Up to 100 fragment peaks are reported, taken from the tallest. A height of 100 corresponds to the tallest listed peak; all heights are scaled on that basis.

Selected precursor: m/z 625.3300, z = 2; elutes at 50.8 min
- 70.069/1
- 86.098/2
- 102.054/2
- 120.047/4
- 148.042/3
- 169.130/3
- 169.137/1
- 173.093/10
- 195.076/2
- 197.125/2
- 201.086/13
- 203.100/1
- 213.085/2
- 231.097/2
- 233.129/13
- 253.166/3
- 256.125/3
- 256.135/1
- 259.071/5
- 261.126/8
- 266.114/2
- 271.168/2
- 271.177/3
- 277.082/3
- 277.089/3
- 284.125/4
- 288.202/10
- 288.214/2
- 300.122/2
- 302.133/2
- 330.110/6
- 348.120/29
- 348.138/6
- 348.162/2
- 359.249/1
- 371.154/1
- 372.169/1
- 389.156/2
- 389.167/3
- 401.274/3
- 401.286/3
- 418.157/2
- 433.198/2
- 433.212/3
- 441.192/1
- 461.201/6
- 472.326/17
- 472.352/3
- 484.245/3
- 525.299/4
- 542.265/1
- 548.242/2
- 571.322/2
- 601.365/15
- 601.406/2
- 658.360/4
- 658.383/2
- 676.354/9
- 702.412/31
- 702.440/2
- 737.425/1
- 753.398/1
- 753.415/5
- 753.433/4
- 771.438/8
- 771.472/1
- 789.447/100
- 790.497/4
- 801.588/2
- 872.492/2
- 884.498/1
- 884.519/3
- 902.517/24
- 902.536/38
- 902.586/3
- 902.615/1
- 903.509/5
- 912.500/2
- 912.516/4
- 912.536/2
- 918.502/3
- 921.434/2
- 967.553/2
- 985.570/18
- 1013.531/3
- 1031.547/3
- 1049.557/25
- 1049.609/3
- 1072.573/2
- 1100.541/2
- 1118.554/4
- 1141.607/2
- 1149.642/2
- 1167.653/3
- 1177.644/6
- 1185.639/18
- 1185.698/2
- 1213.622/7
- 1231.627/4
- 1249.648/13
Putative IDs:
  AEM(ox)LSTEALRL (0.99)
Monoisotopic mass: 1248.6384 Da; Precursor error: +5.6 ppm; Explained intensity: 68%; Protein's organism: Homo sapiens; Order not shown by the fragments: A1-E2
Interpreted peaks: 789.447 y7 | 902.536 y8 | 702.412 y6 | 348.120 b3 | 1049.557 y9 | 985.570 y9-CH4SO | 472.326 y4 | 601.365 y5 | 233.129 int M(ox)L-CO | 1249.648 parent | 201.086 b2 | 173.093 a2 | 288.202 y2 | 261.126 int M(ox)L | 771.438 y7-H2O | 330.110 b3-H2O | 461.201 b4 | 259.071 int EM(ox)-H2O | 1118.554 b10 | 525.299 y9²⁺ | 284.125 b3-CH4SO | 277.082 int EM(ox) | 389.167 int STEA | 401.286 y3 | 1031.547 y9-H2O | 884.519 y8-H2O | 433.212 a4 | 271.177 y2-NH3 | 484.245 b5-CH4SO | 213.085 int TE-H2O | 86.098 immonium L/I | 302.133 int TEA | 102.054 immonium E | 548.242 b5 | 231.097 int TE | 348.162 int M(ox)LS | 1100.541 b10-H2O | 203.100 int TE-CO

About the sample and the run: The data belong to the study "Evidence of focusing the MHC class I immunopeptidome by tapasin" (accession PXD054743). The sample under study is from Homo sapiens. Sample conditions: strain: LCL 721.220; material: B-lymphoblast cell line; genotype: HLA-B*44:05 W147A mutant with tapasin; extract: MHC class I immunoaffinity purified peptides, acid eluted; fraction: 4. Take into account that no protease digestion was applied to these peptides. The mass spectrometer used for acquisition was TripleTOF 5600.